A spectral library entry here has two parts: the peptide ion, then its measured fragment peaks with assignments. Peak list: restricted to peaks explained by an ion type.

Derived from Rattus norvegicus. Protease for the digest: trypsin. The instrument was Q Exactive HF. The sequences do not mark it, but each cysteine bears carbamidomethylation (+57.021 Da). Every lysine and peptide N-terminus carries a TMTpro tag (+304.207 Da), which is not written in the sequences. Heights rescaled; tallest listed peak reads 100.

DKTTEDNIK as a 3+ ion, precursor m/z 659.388
305.214 9 tag ion
420.241 10 b1
451.320 22 y1
564.403 6 y2
678.447 18 y3
793.472 7 y4
852.542 3 b2
922.514 4 y5
953.591 3 b3
1023.560 7 y6
1054.637 3 b4
1106.603 2 y7-H2O
1124.613 5 y7
1155.685 1 a5
1183.681 6 b5
1298.707 24 b6
1384.752 3 a7
1412.750 30 b7
1497.841 6 a8
1525.835 11 b8
1556.913 11 y8
1976.147 100 parent
How sure: 99%

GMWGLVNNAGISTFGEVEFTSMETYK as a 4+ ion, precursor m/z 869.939
120.081 41 imm. F
136.076 51 imm. Y
300.130 8 NNA internal
305.214 11 tag ion
334.140 7 FGE internal
357.153 7 NNAG internal
451.320 81 y1
493.276 11 b2
614.383 58 y2
679.356 16 b3
715.432 48 y3
736.377 69 b4
821.467 13 a5
826.464 10 y4-H2O
844.474 38 y4
849.461 100 b5
948.530 71 b6
975.514 14 y5
1044.535 8 y6-H2O
1145.584 6 y7-H2O
1159.591 8 b8-NH3
1163.592 16 y7
1176.615 28 b8
1230.630 11 b9-NH3
1247.653 67 b9
1287.647 23 b10-NH3
1304.673 27 b10
1310.659 8 y8
1417.759 8 b11
1439.705 10 y9
1483.725 5 y24-H2O++
How sure: 99%

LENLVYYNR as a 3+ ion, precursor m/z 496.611
112.087 2 imm. R-NH3
136.076 31 imm. Y
158.092 3 y1-NH3
175.119 13 y1
226.082 2 EN-H2O internal
235.144 4 VY-CO internal
244.093 1 EN internal
263.139 2 VY internal
272.135 12 y2-NH3
278.113 2 YN internal
289.162 6 y2
299.139 10 YY-CO internal
305.214 8 tag ion
327.134 3 YY internal
390.303 8 a1
418.298 42 b1
435.198 5 y3-NH3
452.225 23 y3
519.346 3 a2
547.341 36 b2
598.261 6 y4-NH3
615.288 98 y4
633.389 12 a3
643.372 1 b3-H2O
644.355 1 b3-NH3
661.384 100 b3
697.329 2 y5-NH3
714.357 40 y5
746.473 13 a4
774.468 29 b4
827.440 3 y6
873.535 3 b5
941.484 1 y7
How sure: 99%

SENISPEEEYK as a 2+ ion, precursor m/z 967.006
305.214 7 tag ion
356.145 1 PEE internal
364.251 1 a1
392.246 8 b1
451.320 17 y1
485.187 2 PEEE internal
493.294 2 a2
521.289 8 b2
607.337 3 a3
614.383 15 y2
635.332 26 b3
648.251 1 PEEEY internal
720.420 14 a4
725.415 2 y3-H2O
743.426 9 y3
748.415 27 b4
807.452 3 a5
817.437 6 b5-H2O
835.447 34 b5
854.458 2 y4-H2O
872.468 9 y4
983.501 1 y5-H2O
1001.512 2 y5
1033.549 1 a7
1061.542 7 b7
1080.554 3 y6-H2O
1098.564 44 y6
1162.592 1 a8
1167.585 2 y7-H2O
1185.595 28 y7
1190.586 7 b8
1291.636 2 a9
1298.680 5 y8
1319.628 9 b9
1412.722 5 y9
1454.695 2 a10
1482.691 6 b10
1541.768 2 y10
1933.003 100 parent
How sure: 99%